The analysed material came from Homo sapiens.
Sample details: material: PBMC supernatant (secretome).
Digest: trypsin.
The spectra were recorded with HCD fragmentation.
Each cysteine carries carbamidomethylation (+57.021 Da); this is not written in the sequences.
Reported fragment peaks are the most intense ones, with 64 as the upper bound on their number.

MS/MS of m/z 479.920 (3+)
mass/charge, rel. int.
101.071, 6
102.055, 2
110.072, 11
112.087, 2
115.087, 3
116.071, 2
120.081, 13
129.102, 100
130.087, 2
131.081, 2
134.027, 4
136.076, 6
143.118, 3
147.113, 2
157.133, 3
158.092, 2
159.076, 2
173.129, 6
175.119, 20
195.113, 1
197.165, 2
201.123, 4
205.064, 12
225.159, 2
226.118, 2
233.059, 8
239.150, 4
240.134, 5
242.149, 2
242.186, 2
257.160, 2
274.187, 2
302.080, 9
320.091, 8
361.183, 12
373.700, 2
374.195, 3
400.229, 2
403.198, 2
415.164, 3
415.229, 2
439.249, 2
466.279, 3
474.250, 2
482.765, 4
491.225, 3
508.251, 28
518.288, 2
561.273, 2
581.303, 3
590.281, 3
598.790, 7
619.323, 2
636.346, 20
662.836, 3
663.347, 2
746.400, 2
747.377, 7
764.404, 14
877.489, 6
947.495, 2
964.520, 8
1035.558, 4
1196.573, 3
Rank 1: LKCASLQKFGER with an M+1 precursor
Confidence in the match: 90%
Monoisotopic mass: 1435.7606 Da | Matched intensity: 41% | Bonds covered: 9 of 11 | Protein: Albumin (ALB, P02768) | Residues: 222-233 | Taxon: Homo sapiens | Measured neutral mass: 1436.738 Da (M+1 peak)
Fragment assignments: y1 at 175.119; y3 at 361.183; y4 at 508.251; y5 at 636.346; y6 at 764.404; y7 at 877.489; y7(2+) at 439.249; y8 at 964.520; y8(2+) at 482.765; y9 at 1035.558; y9(2+) at 518.288; b2 at 242.186; y1-NH3 at 158.092; y4-NH3 at 491.225; y5-NH3 at 619.323; y6-H2O at 746.400; y6-NH3 at 747.377; y6-H2O(2+) at 373.700; y6-NH3(2+) at 374.195; y8-NH3 at 947.495; y8-NH3(2+) at 474.250; b2-NH3 at 225.159; Imm-Q at 101.071; Imm-E at 102.055; Imm-R-NH3 at 112.087; Imm-F at 120.081